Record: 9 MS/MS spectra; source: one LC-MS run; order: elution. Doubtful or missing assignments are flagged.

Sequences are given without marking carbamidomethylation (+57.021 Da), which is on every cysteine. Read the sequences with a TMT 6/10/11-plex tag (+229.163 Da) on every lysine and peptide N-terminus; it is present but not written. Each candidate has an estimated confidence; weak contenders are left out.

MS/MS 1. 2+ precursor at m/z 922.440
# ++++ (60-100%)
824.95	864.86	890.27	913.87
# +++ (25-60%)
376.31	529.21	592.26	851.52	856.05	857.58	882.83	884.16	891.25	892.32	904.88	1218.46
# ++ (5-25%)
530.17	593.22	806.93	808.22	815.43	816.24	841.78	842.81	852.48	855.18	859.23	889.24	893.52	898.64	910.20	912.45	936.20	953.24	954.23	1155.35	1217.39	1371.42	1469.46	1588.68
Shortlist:
* TES[+79.9663]PTQPSDTDK | 0.80
* T[+79.9663]ESPTQPSDTDK | 0.10
These differ only in where the modification sits.
Marked peaks for the leading candidate: 376.31 is y1 | 592.26 is y3 | 891.25 is y6 | 1217.39 is y9 | 824.95 is b5 | 953.24 is b6 | 529.21 is b3-98 | 855.18 is b6-98 | 936.20 is b6-17 | 530.17 is b3-98 iso1 | 593.22 is y3 iso1

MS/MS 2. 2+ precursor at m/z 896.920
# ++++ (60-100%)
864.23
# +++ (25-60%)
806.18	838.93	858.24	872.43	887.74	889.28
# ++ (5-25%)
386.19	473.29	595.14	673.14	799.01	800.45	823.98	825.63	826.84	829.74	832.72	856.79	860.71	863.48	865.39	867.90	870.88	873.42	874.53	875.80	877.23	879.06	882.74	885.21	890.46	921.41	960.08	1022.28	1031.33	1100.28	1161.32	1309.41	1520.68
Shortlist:
* GVSTVTDAAS[+79.9663]GTFDR | 0.95
Marked peaks: 595.14 is y5 | 386.19 is b2 | 473.29 is b3 | 673.14 is b5 | 889.28 is b7 | 960.08 is b8 | 1031.33 is b9 | 806.18 is y8-98 | 921.41 is y9-98 | 1022.28 is y10-98 | 1309.41 is y13-98 | 1100.28 is b10-98 | 1520.68 is b14-98 | 887.74 is p-18^2+ | 890.46 is b7 iso1

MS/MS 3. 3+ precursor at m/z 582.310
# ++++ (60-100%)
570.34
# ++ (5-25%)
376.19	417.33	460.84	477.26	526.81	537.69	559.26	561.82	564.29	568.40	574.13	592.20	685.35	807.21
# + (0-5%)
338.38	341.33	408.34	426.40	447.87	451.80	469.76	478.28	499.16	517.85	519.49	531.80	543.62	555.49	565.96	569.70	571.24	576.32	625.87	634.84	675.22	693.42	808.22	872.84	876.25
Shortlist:
* SLS[+79.9663]PLSGTTDTK | 0.90
Marked peaks: 376.19 is y1 | 477.26 is y2 | 592.20 is y3 | 693.42 is y4 | 426.40 is y6^2+ | 469.76 is y7^2+ | 807.21 is b5 | 634.84 is b10^2+ | 685.35 is b11^2+ | 460.84 is y7-18^2+ | 499.16 is b3-98 | 568.40 is b9-18^2+ | 478.28 is y2 iso1 | 808.22 is b5 iso1

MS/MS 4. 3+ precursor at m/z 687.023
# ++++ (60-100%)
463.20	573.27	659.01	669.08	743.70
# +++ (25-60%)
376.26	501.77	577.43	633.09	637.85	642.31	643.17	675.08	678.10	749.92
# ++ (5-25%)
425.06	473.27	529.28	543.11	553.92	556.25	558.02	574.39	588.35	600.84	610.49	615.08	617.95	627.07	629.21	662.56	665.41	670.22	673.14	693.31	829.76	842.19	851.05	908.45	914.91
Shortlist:
* ETIPM[+15.9949]NASNLS[+79.9663]LSK | 0.90
* ETIPM[+15.9949]NAS[+79.9663]NLSLSK | 0.05
These differ only in where the modification sits.
Marked peaks for the leading candidate: 376.26 is y1 | 463.20 is y2 | 529.28 is y7^2+ | 743.70 is y11^2+ | 851.05 is y13^2+ | 573.27 is b3 | 501.77 is b7^2+ | 659.01 is b10^2+ | 693.31 is b11-98^2+ | 749.92 is b12-98^2+ | 574.39 is b3 iso1

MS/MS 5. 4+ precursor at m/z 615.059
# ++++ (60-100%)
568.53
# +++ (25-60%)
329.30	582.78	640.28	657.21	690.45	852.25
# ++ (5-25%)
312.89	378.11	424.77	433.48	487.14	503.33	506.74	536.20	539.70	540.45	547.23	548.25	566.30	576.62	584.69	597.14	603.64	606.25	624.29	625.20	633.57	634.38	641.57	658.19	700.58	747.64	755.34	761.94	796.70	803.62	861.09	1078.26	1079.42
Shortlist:
* DRSS[+79.9663]PPPGYIPDELHQIAR | 0.75
* DRS[+79.9663]SPPPGYIPDELHQIAR | 0.20
These differ only in where the modification sits.
Marked peaks for the leading candidate: 487.14 is y4 | 624.29 is y5 | 312.89 is y5^2+ | 539.70 is y9^2+ | 803.62 is y14^2+ | 536.20 is y14^3+ | 568.53 is y15^3+ | 755.34 is b4 | 633.57 is b9^2+ | 690.45 is b10^2+ | 796.70 is b12^2+ | 861.09 is b13^2+ | 700.58 is b16^3+ | 761.94 is b18^3+ | 606.25 is y5-18 | 657.21 is b4-98 | 329.30 is b4-98^2+ | 503.33 is b8-98^2+ | 584.69 is b9-98^2+ | 641.57 is b10-98^2+ | 747.64 is b12-98^2+ | 378.11 is b4^2+ or b5-98^2+ | 852.25 is b5 or y15^2+ | 658.19 is b4-98 iso1

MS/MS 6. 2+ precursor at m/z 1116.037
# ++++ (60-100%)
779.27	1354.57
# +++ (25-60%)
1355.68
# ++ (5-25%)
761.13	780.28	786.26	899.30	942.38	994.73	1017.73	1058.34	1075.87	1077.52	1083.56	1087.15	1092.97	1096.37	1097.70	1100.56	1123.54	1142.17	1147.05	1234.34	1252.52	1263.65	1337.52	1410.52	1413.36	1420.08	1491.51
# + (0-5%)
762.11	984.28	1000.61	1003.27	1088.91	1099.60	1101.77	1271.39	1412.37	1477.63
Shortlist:
* GSPVSEIGWET[+79.9663]PPPESPR | 0.70
* GSPVSEIGWETPPPES[+79.9663]PR | 0.15
These differ only in where the modification sits.
Marked peaks for the leading candidate: 779.27 is y7 | 786.26 is b6 | 899.30 is b7 | 1271.39 is b10 | 942.38 is y8-18 | 1234.34 is y11-98 | 1354.57 is b11-98 | 780.28 is y7 iso1 | 1355.68 is b11-98 iso1

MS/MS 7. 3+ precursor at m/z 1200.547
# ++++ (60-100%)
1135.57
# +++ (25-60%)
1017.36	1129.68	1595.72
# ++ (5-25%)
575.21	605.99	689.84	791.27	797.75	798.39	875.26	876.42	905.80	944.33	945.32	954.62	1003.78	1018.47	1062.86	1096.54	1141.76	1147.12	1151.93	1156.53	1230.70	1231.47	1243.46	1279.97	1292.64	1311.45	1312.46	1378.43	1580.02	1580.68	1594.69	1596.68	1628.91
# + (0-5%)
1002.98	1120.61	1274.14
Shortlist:
* NPYRDS[+79.9663]PAS[+79.9663]VSGQEQPGEFFPESEAQK | 0.65
* NPYRDS[+79.9663]PASVS[+79.9663]GQEQPGEFFPESEAQK | 0.15
* NPY[+79.9663]RDS[+79.9663]PASVSGQEQPGEFFPESEAQK | 0.10
These differ only in where the modification sits.
Marked peaks for the leading candidate: 575.21 is y3 | 791.27 is y5 | 1017.36 is y7 | 1311.45 is y9 | 1594.69 is y12 | 797.75 is y12^2+ | 1062.86 is y17^2+ | 1279.97 is y21^2+ | 1580.02 is y25^2+ | 1628.91 is y26^2+ | 875.26 is b5 | 605.99 is b8^2+ | 1003.78 is b15^2+ | 944.33 is b6-98 | 1378.43 is b10-98 | 689.84 is b10-98^2+ | 954.62 is b15-98^2+ | 1002.98 is b16-98^2+ | 1243.46 is b20-98^2+ | 1230.70 is y21-98^2+ or y20^2+ | 876.42 is b5 iso1 | 1018.47 is y7 iso1 | 1312.46 is y9 iso1

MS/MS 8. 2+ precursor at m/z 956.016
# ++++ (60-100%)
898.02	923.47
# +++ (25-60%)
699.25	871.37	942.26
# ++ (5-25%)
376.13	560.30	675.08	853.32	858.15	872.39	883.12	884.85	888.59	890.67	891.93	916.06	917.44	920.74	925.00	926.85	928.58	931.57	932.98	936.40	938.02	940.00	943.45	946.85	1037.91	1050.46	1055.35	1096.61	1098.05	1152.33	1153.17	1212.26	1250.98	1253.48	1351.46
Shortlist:
* LLQDSSS[+79.9663]PVDLAK | 0.55
* LLQDSS[+79.9663]SPVDLAK | 0.20
* LLQDS[+79.9663]SSPVDLAK | 0.15
These differ only in where the modification sits.
Marked peaks for the leading candidate: 376.13 is y1 | 560.30 is y3 | 871.37 is y6 | 699.25 is b4 | 1351.46 is b10 | 853.32 is y6-18 | 942.26 is b7-98 | 1253.48 is b10-98 | 946.85 is p-18^2+ | 872.39 is y6 iso1 | 943.45 is b7-98 iso1

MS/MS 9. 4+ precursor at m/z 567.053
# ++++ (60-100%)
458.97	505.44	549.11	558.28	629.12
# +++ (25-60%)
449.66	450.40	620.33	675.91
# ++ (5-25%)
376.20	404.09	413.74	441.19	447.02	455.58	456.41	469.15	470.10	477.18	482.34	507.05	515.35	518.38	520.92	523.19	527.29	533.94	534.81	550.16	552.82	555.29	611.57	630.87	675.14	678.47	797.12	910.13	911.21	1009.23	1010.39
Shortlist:
* DGS[+79.9663]IDLVINLPNNNTK | 0.90
Marked peaks: 376.20 is y1 | 477.18 is y2 | 458.97 is y6^2+ | 515.35 is y7^2+ | 629.12 is y9^2+ | 678.47 is y10^2+ | 505.44 is b7^2+ | 552.82 is b8-18^2+

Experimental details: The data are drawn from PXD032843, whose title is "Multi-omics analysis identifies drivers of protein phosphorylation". Species sampled: Mus musculus. Urea lysis, reduction/alkylation, Lys-C/trypsin digestion, TMT16plex (heart, kidney) or TMT11plex (liver) labelling with pooled reference channel, Fe-NTA phosphopeptide enrichment; nanoLC on Orbitrap Eclipse/Lumos, SPS-MS3, FAIMS. Recorded for this sample: strain: Collaborative Cross strains (mixed in multiplex); material: liver; treatment: fasted 6 hours; extract: Fe-NTA phosphopeptide enrichment; multiplexed samples: male and female mice of 58 Collaborative Cross strains plus pooled reference. Proteolytic enzyme: trypsin. The method of fragmentation was CID. The fragment scans are low resolution (about ±0.5 m/z).